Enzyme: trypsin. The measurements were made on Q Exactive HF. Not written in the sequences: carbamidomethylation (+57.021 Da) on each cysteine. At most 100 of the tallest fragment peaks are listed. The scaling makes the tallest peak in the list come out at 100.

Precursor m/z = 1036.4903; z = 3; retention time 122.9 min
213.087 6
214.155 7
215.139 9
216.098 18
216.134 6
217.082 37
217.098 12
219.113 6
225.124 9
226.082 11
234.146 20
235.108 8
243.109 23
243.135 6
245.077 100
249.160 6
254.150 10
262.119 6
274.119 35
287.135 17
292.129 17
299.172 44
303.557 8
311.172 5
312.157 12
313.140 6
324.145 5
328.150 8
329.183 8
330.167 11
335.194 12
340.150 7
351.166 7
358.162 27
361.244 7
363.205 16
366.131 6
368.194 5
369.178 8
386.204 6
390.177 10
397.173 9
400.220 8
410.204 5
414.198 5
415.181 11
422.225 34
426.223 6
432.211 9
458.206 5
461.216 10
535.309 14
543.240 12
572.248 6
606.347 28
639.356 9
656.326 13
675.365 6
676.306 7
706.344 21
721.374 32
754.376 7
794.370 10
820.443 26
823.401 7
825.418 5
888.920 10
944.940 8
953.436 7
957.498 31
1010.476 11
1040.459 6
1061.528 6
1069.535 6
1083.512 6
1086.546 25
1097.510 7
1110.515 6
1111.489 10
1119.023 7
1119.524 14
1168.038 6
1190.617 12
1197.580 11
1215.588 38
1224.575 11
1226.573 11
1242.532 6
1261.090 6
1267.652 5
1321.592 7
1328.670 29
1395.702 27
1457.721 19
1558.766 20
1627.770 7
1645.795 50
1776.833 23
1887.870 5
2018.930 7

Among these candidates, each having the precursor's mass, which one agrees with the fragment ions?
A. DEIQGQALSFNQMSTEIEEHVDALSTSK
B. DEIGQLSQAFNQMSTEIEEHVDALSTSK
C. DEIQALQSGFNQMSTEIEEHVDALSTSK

Choose B, DEIGQLSQAFNQMSTEIEEHVDALSTSK. Count the b and y ions that match: 22 for A, 26 for B and 21 for C.

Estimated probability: 99%
Peak assignments: 245.08 = b2, 1645.80 = y15, 299.17 = internal IGQ, 1215.59 = y11, 217.08 = a2, 422.23 = y4, 721.37 = y7, 957.50 = y9, 1328.67 = y12, 606.35 = y6, 358.16 = b3, 820.44 = y8, 1086.55 = y10, 243.11 = internal NQ, 1776.83 = y16, 1558.77 = y14, 234.15 = y2, 1457.72 = y13, 216.10 = internal SQ, 287.14 = internal SQA, 1119.52 = y20++ iso1, 535.31 = y5, 656.33 = b6, 335.19 = y3, 543.24 = b5, 415.18 = b4, 1197.58 = y11-H2O, 1226.57 = y22++, 330.17 = a3, 888.92 = y16++, 461.22 = internal QAFN, 390.18 = internal FNQ, 397.17 = b4-H2O, 225.12 = internal EI-H2O, 215.14 = internal EI-CO, 329.18 = internal QLS, 400.22 = internal LSQA, 340.15 = b3-H2O, 823.40 = y15++, 1119.02 = y20++, 2018.93 = y18, 1627.77 = y15-H2O, 386.20 = internal GQLS, 216.13 = y2-H2O, 1083.51 = y19++, 262.12 = internal FN, 243.14 = internal EI, 219.11 = internal AF, 1110.52 = y20-NH3++, 1887.87 = y17-NH3, 311.17 = internal QLS-H2O